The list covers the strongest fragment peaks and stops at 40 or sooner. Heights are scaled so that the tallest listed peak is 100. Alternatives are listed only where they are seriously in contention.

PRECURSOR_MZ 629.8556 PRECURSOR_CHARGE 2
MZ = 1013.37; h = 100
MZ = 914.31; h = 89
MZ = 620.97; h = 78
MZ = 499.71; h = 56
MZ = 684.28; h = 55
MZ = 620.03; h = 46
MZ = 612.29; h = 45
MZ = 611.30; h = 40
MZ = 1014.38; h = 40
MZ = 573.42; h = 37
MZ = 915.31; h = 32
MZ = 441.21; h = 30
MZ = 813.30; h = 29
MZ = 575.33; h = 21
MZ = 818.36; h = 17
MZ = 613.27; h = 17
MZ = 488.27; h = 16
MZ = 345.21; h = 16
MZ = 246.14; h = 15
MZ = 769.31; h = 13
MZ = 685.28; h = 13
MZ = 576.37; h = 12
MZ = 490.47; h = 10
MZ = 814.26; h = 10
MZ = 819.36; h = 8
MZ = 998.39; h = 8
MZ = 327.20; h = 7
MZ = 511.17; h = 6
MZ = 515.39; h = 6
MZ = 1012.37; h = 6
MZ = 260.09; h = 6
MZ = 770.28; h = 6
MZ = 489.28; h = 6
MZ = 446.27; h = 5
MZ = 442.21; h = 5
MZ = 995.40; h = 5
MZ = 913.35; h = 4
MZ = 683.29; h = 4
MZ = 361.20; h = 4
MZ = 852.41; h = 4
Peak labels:
  441.21 y3 +PYR[Label:13C(6)]
  684.28 y6 +GGE
  813.30 y7 +E
  914.31 y8 +T
  1013.37 y9 +V
  573.42 y10 2+ +K[Label:2H(4)]
  246.14 b2 +LK[Label:2H(4)]
  345.21 b3 +V
  446.27 b4 +T
  575.33 b5 +E
  818.36 b8 +GGE
  995.40 y9-H2O
  620.97 prec-H2O 2+
  442.21 y3 13C
  685.28 y6 13C
  814.26 y7 13C
  819.36 b8 13C
  915.31 y8 13C
  1014.38 y9 13C
Putative peptide: LK[Label:2H(4)]VTEGGEPYR[Label:13C(6)], very high
Modified residues: a SILAC label on K2 and a heavy SILAC label on R11
Chemical formula: C49[13C]6H85[2H]4N15O18
Calculated monoisotopic mass: 1257.6962 Da
Share of listed intensity explained: 65%
Source protein: Neutral alpha-glucosidase AB (GANAB, Q14697)
Order not fixed by the main ion series: G6-E8, P9-R11

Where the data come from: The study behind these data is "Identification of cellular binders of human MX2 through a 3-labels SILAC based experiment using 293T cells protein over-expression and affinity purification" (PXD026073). The sample was taken from Homo sapiens. Experimental condition: strain: 293T; material: cell lysate; extract: streptavidin affinity purification. The enzyme used for digestion was trypsin. Data were collected on LTQ Orbitrap Velos. Fragment m/z values are accurate only to about 0.5.